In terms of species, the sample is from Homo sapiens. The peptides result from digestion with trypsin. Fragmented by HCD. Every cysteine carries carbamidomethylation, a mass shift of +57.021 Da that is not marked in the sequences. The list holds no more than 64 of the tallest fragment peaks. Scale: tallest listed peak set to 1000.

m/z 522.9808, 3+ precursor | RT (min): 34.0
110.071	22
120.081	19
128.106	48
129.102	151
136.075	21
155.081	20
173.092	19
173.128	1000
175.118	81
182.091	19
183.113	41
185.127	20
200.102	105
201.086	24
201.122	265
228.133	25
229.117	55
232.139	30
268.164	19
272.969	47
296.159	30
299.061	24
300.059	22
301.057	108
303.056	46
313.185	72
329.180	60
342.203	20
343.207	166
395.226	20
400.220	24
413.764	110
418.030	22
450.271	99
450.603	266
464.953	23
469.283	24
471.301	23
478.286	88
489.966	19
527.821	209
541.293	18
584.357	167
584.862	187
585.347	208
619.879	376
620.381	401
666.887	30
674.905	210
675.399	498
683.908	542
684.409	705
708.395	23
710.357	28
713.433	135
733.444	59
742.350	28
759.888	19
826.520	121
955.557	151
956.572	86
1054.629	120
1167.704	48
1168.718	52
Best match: TVQAIVELKNKPAR
Confidence in the match: almost certain
Close rivals: none close
Modifications: none
Calculated monoisotopic mass: 1565.9253 Da
Precursor mass error: -3.0 ppm
Protein: E3 ubiquitin-protein ligase UBR4 (UBR4, Q5T4S7)
Protein's organism: Homo sapiens
Measured neutral mass: 1565.921 Da
Order not shown by the fragments: P12-A13
Assignments:
173.13	a_2
175.12	y_1
183.11	b_2-H2O
185.13	internal AI
200.10	internal QA
201.12	b_2
228.13	internal VQ
229.12	internal VE
313.19	internal QAI
329.18	b_3
342.20	internal IVE
343.21	y_3
400.22	b_4
413.76	y_7 2+
469.28	y_8-H2O 2+
471.30	y_4
478.29	y_8 2+
527.82	y_9 2+
584.36	y_10 2+
584.86	y_10 2+ isotope
585.35	y_5
619.88	y_11 2+
620.38	y_11 2+ isotope
674.91	y_12-H2O 2+
675.40	y_12-NH3 2+
683.91	y_12 2+
684.41	y_12 2+ isotope
713.43	y_6
733.44	y_13 2+
826.52	y_7
955.56	y_8
1054.63	y_9
1167.70	y_10